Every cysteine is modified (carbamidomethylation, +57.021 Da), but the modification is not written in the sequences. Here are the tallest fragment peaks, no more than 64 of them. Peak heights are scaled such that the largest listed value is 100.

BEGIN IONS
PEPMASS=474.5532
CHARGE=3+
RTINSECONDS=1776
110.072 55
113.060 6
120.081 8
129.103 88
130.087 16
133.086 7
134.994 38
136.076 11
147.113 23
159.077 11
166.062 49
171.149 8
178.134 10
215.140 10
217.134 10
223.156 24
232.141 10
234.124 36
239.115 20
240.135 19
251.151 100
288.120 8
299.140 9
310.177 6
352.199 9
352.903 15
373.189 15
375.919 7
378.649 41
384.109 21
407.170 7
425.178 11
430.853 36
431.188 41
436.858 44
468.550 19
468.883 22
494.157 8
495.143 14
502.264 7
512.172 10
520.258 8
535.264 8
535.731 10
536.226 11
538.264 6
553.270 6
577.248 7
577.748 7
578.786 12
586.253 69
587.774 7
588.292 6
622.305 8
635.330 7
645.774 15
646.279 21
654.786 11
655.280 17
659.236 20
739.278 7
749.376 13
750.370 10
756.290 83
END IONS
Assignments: 110.072: H immonium, 120.081: F immonium, 223.156: a2, 251.151: b2, 288.120: int(TGE), 352.199: b3, 425.178: int(HTGE), 436.858: y11+++, 468.550: p-H2O+++, 468.883: p-NH3+++, 502.264: int(EKPF), 512.172: y4, 520.258: b5-H2O, 535.731: y9++, 538.264: b5, 577.248: y10-H2O++, 577.748: y10-NH3++, 586.253: y10++, 645.774: y11-H2O++, 646.279: y11-NH3++, 654.786: y11++, 756.290: y6
Proposed peptide: IHTGEKPFFCGE, probability 0.80

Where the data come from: The sample was taken from Homo sapiens. Spectra were acquired by HCD fragmentation.